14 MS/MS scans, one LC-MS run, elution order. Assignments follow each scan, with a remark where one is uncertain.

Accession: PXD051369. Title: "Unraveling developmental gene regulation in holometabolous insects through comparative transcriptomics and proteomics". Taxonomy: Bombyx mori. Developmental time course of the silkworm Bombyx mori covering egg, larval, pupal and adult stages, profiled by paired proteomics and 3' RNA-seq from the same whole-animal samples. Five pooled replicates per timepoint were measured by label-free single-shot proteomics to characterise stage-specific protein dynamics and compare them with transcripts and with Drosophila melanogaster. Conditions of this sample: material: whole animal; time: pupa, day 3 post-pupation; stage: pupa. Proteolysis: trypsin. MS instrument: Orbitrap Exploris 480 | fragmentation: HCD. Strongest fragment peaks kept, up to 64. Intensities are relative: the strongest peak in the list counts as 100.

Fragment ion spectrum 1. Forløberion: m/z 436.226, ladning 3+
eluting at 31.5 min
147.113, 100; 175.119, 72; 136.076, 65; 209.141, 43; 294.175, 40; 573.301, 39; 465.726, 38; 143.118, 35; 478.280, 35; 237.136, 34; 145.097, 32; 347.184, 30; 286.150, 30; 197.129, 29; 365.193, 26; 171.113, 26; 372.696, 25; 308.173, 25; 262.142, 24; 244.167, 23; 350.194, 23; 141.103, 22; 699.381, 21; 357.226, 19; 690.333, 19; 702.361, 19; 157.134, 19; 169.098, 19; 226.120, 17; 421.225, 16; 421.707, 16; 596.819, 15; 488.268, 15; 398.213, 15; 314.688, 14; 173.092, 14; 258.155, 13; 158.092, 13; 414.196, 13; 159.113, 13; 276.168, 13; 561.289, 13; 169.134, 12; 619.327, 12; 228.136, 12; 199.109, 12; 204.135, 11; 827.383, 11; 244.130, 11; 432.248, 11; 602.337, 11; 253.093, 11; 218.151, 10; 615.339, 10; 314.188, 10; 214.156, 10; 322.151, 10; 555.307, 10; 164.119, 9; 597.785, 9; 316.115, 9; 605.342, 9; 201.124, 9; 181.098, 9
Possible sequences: {"HVQIHEEGLDK picked at isotope +2": "very high"}
Calculated monoisotopic mass: 1303.6521 Da; Cleavages seen: 9 of 10; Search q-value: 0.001; Residues the ladder does not order: H1-V2
Fragment assignments: 147.113 y_1, 209.141 a_2, 237.136 b_2, 244.130 y_2-H2O, 262.142 y_2, 308.173 b_5²⁺, 316.115 internal EEG, 347.184 b_3-H2O, 365.193 b_3, 372.696 b_6²⁺, 414.196 y_7²⁺, 432.248 y_4, 465.726 b_8²⁺, 478.280 b_4, 561.289 y_5, 615.339 b_5, 690.333 y_6, 827.383 y_7

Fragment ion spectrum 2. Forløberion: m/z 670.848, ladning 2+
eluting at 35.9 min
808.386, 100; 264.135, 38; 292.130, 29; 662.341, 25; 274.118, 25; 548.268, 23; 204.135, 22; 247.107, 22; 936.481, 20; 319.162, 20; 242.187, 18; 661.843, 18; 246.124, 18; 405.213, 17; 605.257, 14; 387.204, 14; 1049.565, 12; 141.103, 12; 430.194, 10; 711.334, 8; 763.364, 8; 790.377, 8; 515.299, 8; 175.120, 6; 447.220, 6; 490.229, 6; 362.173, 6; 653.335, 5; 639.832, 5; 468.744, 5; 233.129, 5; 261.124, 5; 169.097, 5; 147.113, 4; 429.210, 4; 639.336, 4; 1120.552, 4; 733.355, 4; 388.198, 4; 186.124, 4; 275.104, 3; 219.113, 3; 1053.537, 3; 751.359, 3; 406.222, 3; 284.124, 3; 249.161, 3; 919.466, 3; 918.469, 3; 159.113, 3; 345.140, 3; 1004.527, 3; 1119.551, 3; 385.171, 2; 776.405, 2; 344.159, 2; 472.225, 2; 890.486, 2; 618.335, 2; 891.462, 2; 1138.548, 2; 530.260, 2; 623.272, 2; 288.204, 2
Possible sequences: {"QYLKPYTQDK[+57.0215]": "moderate"}
Fragment assignments: 186.124 y_1-H2O, 204.135 y_1, 233.129 internal PY-CO, 242.187 internal LK, 261.124 internal PY, 264.135 a_2, 274.118 b_2-H2O, 275.104 b_2-NH3, 292.130 b_2, 319.162 y_2, 344.159 internal PYT-H2O, 345.140 internal TQD, 362.173 internal PYT, 387.204 b_3-H2O, 405.213 b_3, 429.210 y_3-H2O, 430.194 y_3-NH3, 447.220 y_3, 468.744 y_7²⁺, 490.229 internal PYTQ, 515.299 b_4-H2O, 530.260 y_4-H2O, 548.268 y_4, 605.257 internal PYTQD, 661.843 precursor-H2O²⁺, 662.341 precursor-NH3²⁺, 711.334 y_5, 776.405 b_6-NH3, 790.377 y_6-H2O, 808.386 y_6, 918.469 y_7-H2O, 919.466 y_7-H2O isotope, 936.481 y_7, 1004.527 b_8-H2O, 1049.565 y_8, 1119.551 b_9-H2O

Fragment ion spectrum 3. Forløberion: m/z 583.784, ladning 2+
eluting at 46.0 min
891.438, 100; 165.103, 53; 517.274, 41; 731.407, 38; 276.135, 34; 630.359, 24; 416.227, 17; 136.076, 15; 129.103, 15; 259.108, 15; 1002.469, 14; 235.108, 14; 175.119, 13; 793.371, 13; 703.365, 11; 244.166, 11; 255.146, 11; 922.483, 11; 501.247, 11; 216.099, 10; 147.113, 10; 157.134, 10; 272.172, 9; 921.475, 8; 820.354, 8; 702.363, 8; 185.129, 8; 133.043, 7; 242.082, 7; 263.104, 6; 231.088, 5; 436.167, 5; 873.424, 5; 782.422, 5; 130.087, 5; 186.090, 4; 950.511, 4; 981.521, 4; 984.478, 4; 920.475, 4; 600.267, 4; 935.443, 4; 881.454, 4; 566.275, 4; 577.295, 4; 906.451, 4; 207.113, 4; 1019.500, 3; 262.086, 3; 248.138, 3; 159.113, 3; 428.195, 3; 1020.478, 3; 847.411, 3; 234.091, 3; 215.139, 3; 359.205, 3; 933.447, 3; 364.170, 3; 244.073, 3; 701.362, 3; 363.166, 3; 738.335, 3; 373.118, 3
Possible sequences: {"FQC[+57.0215]TITGSPR": "very high"}
Calculated monoisotopic mass: 1165.5550 Da; Cleavages seen: 9 of 9; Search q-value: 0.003; Residues the ladder does not order: none
Fragment assignments: 133.043 immonium C(cam), 175.119 y_1, 215.139 internal TI, 234.091 internal C[+57.0215]T-CO, 248.138 a_2, 255.146 y_2-NH3, 259.108 b_2-NH3, 262.086 internal C[+57.0215]T, 272.172 y_2, 276.135 b_2, 359.205 y_3, 416.227 y_4, 436.167 b_3, 501.247 y_9-H2O²⁺, 517.274 y_5, 630.359 y_6, 731.407 y_7, 873.424 y_8-H2O, 891.438 y_8, 1002.469 y_9-NH3, 1019.500 y_9

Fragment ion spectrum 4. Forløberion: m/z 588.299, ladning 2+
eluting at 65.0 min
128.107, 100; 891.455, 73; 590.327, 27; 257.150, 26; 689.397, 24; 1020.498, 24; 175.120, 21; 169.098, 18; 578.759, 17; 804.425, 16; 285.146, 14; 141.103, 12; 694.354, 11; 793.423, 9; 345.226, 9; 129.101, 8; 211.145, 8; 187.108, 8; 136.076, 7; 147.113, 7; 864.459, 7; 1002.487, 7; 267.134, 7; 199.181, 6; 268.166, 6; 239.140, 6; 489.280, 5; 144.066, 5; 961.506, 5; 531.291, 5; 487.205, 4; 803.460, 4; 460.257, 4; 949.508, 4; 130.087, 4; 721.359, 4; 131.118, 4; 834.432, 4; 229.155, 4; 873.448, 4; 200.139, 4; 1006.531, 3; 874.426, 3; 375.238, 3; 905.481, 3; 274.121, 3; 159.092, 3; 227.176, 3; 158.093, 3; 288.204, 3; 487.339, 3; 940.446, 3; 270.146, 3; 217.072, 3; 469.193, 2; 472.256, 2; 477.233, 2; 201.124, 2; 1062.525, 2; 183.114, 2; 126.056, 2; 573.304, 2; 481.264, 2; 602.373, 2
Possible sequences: {"[+42.0106]-LESDVTNSIR": "moderate"}
Fragment assignments: 128.107 a_1, 158.093 y_1-NH3, 175.120 y_1, 183.114 internal VT-H2O, 201.124 internal VT, 257.150 a_2, 267.134 b_2-H2O, 285.146 b_2, 288.204 y_2, 375.238 y_3, 469.193 b_4-H2O, 472.256 y_4-NH3, 487.205 b_4, 489.280 y_4, 573.304 y_5-NH3, 590.327 y_5, 689.397 y_6, 804.425 y_7, 873.448 y_8-H2O, 874.426 y_8-NH3, 891.455 y_8, 1002.487 y_9-H2O, 1020.498 y_9

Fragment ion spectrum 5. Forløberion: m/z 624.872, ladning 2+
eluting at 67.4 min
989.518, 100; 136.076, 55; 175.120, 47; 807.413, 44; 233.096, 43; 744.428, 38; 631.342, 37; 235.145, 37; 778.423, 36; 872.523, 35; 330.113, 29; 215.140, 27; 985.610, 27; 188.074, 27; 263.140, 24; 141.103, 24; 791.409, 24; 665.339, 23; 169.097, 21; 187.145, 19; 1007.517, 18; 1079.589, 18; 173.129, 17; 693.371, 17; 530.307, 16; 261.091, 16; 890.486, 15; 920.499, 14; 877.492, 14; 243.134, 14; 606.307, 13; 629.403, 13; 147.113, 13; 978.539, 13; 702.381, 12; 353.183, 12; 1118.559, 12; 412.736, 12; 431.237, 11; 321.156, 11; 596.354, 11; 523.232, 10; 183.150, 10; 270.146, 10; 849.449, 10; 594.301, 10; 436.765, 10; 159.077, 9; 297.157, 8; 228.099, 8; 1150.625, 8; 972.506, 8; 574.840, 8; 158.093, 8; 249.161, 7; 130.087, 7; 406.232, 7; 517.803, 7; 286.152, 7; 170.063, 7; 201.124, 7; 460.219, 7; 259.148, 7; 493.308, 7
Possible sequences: {"VYLKDEILVR picked at isotope +1": "very high"}
Calculated monoisotopic mass: 1246.7285 Da; Cleavages seen: 7 of 9; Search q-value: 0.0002; Residues the ladder does not order: E6-I7, L8-V9
Fragment assignments: 136.076 immonium Y, 158.093 y_1-NH3, 175.120 y_1, 235.145 a_2, 263.140 b_2, 431.237 b_7²⁺, 436.765 y_7²⁺, 493.308 y_8²⁺, 574.840 y_9²⁺, 629.403 y_5, 744.428 y_6, 872.523 y_7, 985.610 y_8

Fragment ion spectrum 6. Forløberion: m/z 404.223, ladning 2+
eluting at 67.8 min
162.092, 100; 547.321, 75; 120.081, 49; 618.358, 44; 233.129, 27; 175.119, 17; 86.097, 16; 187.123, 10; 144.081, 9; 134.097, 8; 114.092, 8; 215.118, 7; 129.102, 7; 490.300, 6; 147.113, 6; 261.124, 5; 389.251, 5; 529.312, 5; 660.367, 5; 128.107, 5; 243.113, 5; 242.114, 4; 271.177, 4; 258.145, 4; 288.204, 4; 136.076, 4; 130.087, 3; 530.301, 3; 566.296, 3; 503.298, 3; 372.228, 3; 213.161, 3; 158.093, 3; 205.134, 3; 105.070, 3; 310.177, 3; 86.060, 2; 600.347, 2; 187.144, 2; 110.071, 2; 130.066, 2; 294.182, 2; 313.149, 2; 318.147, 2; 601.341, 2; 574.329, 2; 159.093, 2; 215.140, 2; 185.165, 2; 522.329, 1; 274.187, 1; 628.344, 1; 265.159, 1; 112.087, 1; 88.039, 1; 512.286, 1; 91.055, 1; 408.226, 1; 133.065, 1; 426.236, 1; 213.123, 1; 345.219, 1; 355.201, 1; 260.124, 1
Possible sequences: {"[+42.0106]-FAGTTIR": "high"}
Calculated monoisotopic mass: 806.4287 Da; Cleavages seen: 6 of 6; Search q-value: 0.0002; Residues the ladder does not order: none
Fragment assignments: 86.097 immonium L/I, 112.087 immonium R-NH3, 120.081 immonium F, 158.093 y_1-NH3, 162.092 a_1, 175.119 y_1, 187.144 internal TI-CO, 215.140 internal TI, 233.129 a_2, 242.114 internal GTT-H2O, 243.113 b_2-H2O, 260.124 internal GTT, 261.124 b_2, 265.159 y_5-H2O²⁺, 271.177 y_2-NH3, 288.204 y_2, 318.147 b_3, 372.228 y_3-NH3, 389.251 y_3, 490.300 y_4, 529.312 y_5-H2O, 547.321 y_5, 600.347 y_6-H2O, 618.358 y_6

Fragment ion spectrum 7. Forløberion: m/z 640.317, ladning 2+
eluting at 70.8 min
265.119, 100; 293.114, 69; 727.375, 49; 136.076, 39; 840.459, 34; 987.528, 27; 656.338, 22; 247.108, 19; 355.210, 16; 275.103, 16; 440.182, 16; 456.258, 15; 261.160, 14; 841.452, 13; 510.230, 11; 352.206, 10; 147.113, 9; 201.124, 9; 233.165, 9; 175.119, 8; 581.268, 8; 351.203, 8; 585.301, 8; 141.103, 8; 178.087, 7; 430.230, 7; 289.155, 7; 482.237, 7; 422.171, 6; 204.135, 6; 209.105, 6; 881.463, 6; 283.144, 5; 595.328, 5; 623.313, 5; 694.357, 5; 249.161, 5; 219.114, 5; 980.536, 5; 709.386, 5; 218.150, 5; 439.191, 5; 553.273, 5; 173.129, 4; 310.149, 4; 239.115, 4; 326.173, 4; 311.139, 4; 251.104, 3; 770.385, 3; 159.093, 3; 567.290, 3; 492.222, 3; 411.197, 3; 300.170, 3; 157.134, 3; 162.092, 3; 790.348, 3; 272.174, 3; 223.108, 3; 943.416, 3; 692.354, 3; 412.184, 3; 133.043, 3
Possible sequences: {"[+42.0106]-SYFLAAETHAK": "high"}
Calculated monoisotopic mass: 1278.6245 Da; Cleavages seen: 9 of 10; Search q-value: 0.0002; Residues the ladder does not order: S1-Y2
Fragment assignments: 136.076 immonium Y, 147.113 y_1, 201.124 y_2-NH3, 209.105 internal HA, 218.150 y_2, 233.165 internal FL-CO, 239.115 internal TH, 261.160 internal FL, 265.119 a_2, 275.103 b_2-H2O, 283.144 internal YF-CO, 293.114 b_2, 311.139 internal YF, 355.210 y_3, 412.184 a_3, 422.171 b_3-H2O, 439.191 internal AETH, 440.182 b_3, 456.258 y_4, 567.290 y_5-H2O, 585.301 y_5, 656.338 y_6, 727.375 y_7, 840.459 y_8, 987.528 y_9

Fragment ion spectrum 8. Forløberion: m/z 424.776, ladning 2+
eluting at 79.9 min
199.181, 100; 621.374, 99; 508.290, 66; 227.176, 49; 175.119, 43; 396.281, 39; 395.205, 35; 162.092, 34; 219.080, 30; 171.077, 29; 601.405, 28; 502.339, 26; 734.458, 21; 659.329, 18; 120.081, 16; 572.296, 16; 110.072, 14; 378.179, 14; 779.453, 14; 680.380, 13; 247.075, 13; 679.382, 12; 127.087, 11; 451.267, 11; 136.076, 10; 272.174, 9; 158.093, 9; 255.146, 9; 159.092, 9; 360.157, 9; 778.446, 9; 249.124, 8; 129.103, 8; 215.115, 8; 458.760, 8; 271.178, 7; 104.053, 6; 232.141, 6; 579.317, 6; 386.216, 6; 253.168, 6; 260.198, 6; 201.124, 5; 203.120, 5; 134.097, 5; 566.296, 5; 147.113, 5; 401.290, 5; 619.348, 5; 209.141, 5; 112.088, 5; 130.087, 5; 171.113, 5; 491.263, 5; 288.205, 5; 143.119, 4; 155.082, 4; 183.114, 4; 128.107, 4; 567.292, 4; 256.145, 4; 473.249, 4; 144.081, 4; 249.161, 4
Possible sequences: {"LLILYGR picked at isotope +1": "very high"}
Calculated monoisotopic mass: 846.5327 Da; Cleavages seen: 6 of 6; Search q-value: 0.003; Residues the ladder does not order: none
Fragment assignments: 112.088 immonium R-NH3, 136.076 immonium Y, 158.093 y_1-NH3, 175.119 y_1, 199.181 a_2, 215.115 y_2-NH3, 227.176 b_2, 232.141 y_2, 378.179 y_3-NH3, 395.205 y_3, 491.263 y_4-NH3, 508.290 y_4, 621.374 y_5, 734.458 y_6

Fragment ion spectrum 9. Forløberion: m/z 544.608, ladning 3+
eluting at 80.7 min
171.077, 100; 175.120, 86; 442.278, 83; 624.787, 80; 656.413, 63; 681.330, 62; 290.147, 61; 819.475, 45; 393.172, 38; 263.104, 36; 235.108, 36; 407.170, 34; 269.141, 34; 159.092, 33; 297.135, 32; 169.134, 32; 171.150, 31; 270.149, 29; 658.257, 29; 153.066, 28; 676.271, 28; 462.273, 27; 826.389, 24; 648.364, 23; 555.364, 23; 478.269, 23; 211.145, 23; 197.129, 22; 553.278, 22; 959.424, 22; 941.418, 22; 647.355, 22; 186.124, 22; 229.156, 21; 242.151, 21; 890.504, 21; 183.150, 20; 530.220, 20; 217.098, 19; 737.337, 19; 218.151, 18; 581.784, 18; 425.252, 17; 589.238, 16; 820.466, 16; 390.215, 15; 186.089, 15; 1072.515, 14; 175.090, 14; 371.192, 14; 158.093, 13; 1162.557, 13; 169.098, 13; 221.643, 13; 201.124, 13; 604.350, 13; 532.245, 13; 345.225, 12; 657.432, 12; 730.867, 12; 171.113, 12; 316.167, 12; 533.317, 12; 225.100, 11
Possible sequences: {"QWYES[-18.0106]HYTLPLGR": "low", "QWYE[-18.0106]SHYTLPLGR": "low"}
The site of the modification is ambiguous.
Fragment assignments for the first candidate: 158.093 y_1-NH3, 159.092 immonium W, 175.120 y_1, 221.643 y_4²⁺, 297.135 b_2-H2O, 345.225 y_3, 407.170 b_6²⁺, 425.252 y_4-NH3, 442.278 y_4, 530.220 b_8-H2O²⁺, 555.364 y_5, 589.238 b_4-H2O, 656.413 y_6, 658.257 b_5-H2O, 676.271 b_5, 819.475 y_7

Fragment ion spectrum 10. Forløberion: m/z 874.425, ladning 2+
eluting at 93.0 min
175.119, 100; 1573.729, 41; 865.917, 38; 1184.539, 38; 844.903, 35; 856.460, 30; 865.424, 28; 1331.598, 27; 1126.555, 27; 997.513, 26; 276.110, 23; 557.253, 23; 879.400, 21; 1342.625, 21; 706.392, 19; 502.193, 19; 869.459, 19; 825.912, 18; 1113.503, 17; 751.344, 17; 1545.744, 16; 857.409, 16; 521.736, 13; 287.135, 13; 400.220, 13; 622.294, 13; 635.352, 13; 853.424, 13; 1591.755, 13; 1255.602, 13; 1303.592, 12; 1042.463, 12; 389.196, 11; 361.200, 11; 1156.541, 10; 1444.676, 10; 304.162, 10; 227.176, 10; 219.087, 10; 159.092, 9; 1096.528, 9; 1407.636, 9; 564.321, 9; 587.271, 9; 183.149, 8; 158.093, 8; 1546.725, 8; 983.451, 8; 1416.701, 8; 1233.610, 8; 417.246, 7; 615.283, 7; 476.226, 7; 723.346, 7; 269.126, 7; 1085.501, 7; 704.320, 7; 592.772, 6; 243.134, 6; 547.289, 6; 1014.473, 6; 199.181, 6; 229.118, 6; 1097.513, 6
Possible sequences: none found

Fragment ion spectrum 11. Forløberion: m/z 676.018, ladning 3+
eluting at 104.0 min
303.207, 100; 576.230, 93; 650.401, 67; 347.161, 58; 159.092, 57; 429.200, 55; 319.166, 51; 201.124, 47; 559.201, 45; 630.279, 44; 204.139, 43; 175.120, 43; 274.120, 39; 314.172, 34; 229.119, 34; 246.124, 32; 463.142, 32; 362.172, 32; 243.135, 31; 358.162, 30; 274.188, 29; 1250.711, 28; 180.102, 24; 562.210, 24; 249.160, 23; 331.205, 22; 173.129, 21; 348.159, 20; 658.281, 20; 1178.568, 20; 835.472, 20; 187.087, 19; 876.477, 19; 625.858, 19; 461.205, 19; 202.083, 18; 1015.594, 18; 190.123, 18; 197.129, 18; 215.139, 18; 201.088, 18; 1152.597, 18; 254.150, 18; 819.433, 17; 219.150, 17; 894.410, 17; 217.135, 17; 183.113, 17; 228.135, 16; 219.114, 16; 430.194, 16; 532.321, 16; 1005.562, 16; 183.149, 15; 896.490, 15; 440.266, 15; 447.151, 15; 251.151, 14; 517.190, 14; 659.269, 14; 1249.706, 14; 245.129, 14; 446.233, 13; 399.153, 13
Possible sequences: {"SWLPLHLNGLAEC[+57.0215]PVYR picked at isotope +1": "very low"}
Fragment assignments: 159.092 immonium W, 175.120 y_1, 246.124 a_2, 274.120 b_2, 876.477 y_15²⁺, 894.410 y_7, 1178.568 y_10

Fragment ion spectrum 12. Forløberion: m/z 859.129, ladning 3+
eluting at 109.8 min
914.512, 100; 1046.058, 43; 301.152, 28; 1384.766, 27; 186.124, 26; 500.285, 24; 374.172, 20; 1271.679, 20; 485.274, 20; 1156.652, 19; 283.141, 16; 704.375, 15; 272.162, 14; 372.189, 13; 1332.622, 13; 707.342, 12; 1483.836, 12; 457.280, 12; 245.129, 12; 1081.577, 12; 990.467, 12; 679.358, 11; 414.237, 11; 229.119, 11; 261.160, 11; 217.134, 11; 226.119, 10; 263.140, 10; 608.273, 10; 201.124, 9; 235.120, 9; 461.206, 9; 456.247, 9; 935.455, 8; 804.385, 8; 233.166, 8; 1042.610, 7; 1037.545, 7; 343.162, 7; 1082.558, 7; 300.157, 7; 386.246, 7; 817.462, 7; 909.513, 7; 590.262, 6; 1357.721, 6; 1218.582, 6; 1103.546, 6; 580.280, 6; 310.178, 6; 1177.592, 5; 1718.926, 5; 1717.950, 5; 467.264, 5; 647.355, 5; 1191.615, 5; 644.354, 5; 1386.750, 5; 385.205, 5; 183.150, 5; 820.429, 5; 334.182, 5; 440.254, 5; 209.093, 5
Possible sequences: {"GKDLAPFESFVLDNKPLGFPLDR": "very high"}
Calculated monoisotopic mass: 2574.3482 Da; Cleavages seen: 15 of 22; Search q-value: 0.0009; Residues the ladder does not order: G1-K2, P6-E8, S9-F10, P20-R23
Fragment assignments: 186.124 b_2, 201.124 internal DL-CO, 217.134 internal PF-CO, 229.119 internal DL, 245.129 internal PF, 283.141 b_3-H2O, 300.157 internal DLA, 301.152 b_3, 343.162 internal LDN, 374.172 internal PFE, 414.237 b_4, 457.280 a_5, 461.206 internal PFES, 467.264 b_5-H2O, 485.274 b_5, 500.285 y_4, 608.273 internal PFESF, 647.355 y_5, 704.375 y_6, 707.342 internal PFESFV, 817.462 y_7, 914.512 y_8, 1037.545 y_18-NH3²⁺, 1042.610 y_9, 1046.058 y_18²⁺, 1081.577 y_19²⁺, 1156.652 y_10, 1191.615 b_11, 1271.679 y_11, 1384.766 y_12, 1483.836 y_13, 1717.950 y_15

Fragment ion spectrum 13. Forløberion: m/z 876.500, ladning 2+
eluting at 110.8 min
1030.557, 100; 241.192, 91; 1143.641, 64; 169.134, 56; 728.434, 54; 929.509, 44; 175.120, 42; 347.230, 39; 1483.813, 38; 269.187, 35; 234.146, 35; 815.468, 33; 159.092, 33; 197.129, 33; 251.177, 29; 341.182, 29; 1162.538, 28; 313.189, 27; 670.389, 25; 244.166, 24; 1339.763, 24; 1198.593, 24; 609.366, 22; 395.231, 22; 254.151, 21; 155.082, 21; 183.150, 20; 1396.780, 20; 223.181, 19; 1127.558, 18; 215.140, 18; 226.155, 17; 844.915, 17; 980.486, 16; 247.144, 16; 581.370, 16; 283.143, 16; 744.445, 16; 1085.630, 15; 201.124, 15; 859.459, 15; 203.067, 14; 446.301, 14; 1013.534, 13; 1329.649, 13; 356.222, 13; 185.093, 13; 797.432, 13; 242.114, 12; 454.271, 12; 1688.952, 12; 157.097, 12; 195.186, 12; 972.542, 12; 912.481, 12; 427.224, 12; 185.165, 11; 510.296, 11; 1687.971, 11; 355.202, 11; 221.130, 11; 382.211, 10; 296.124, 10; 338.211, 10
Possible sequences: {"[+42.0106]-ILSGPVLTNSPNAVLSK": "moderate"}
Fragment assignments: 155.082 internal GP, 157.097 internal SP-CO, 169.134 internal PV-CO, 185.093 internal SP, 197.129 internal PV, 201.124 internal LS, 215.140 internal LT, 234.146 y_2, 241.192 a_2, 242.114 internal SGP, 251.177 b_2-H2O, 254.151 internal GPV, 269.187 b_2, 283.143 internal PNA, 338.211 b_3-H2O, 341.182 internal SGPV, 347.230 y_3, 355.202 internal LSGP, 356.222 b_3, 382.211 internal PNAV, 395.231 b_4-H2O, 446.301 y_4, 510.296 b_5, 581.370 a_6, 609.366 b_6, 670.389 y_13²⁺, 728.434 y_7, 815.468 y_8, 912.481 y_9-NH3, 929.509 y_9, 1013.534 y_10-NH3, 1030.557 y_10, 1143.641 y_11, 1339.763 y_13, 1396.780 y_14, 1483.813 y_15

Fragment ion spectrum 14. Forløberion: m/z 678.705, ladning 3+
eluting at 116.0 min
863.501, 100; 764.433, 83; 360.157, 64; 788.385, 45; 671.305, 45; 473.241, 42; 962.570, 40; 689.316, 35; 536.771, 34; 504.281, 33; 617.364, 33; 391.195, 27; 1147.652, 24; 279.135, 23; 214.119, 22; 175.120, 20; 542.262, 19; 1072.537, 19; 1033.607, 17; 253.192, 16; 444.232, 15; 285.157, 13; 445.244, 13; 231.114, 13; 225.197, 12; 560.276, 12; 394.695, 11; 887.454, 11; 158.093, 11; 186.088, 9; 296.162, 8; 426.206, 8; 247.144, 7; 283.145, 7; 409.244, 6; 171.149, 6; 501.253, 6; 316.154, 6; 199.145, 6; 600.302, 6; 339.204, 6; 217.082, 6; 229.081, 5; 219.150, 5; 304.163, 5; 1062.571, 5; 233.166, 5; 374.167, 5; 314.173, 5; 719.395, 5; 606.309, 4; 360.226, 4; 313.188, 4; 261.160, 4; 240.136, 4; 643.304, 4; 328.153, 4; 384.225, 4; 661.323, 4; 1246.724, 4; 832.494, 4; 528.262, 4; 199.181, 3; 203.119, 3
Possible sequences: {"[+26.0157]-FGEISEVVNAVVFLLSER": "high"}
Calculated monoisotopic mass: 2033.0833 Da; Cleavages seen: 16 of 17; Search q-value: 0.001; Residues the ladder does not order: F1-G2
Fragment assignments: 158.093 y_1-NH3, 171.149 internal VV-CO, 175.120 y_1, 186.088 internal NA, 199.145 internal VV, 203.119 a_2, 214.119 internal VN, 217.082 internal SE, 219.150 internal VF-CO, 231.114 b_2, 233.166 internal FL-CO, 247.144 internal VF, 261.160 internal FL, 285.157 internal VNA, 304.163 y_2, 313.188 internal VVN, 316.154 internal SEV, 360.157 b_3, 374.167 y_3-NH3, 384.225 internal VVNA, 391.195 y_3, 445.244 a_4, 473.241 b_4, 504.281 y_4, 542.262 b_5-H2O, 560.276 b_5, 617.364 y_5, 661.323 a_6, 671.305 b_6-H2O, 689.316 b_6, 764.433 y_6, 788.385 b_7, 863.501 y_7, 887.454 b_8, 962.570 y_8, 1033.607 y_9, 1072.537 b_10, 1147.652 y_10, 1246.724 y_11